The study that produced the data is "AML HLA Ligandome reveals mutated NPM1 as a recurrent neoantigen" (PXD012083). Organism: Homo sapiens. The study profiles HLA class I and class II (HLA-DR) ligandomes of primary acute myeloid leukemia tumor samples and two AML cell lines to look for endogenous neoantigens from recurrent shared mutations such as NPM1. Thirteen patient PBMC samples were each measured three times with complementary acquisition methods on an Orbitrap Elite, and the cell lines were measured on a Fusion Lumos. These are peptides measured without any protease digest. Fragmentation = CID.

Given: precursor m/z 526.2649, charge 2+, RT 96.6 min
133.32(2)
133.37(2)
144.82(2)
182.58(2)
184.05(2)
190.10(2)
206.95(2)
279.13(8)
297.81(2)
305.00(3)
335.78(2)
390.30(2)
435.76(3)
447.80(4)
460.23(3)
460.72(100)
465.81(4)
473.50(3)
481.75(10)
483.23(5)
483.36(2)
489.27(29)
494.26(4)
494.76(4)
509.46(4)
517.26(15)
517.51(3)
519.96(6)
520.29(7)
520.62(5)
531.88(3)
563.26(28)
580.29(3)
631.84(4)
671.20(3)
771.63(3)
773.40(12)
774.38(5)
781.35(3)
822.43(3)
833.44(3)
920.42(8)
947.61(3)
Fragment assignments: {"y2 +M[Oxidation]L": 279.13, "y4 +PL": 489.27, "b4": 563.26, "b6 +PL": 773.40, "b7 +M[Oxidation]": 920.42, "b7²⁺": 460.72, "y7-H2O²⁺": 460.23, "precursor-H2O²⁺": 517.26}
Peptide candidates: {"NRYEPLM[Oxidation]L": "fair, 80%"}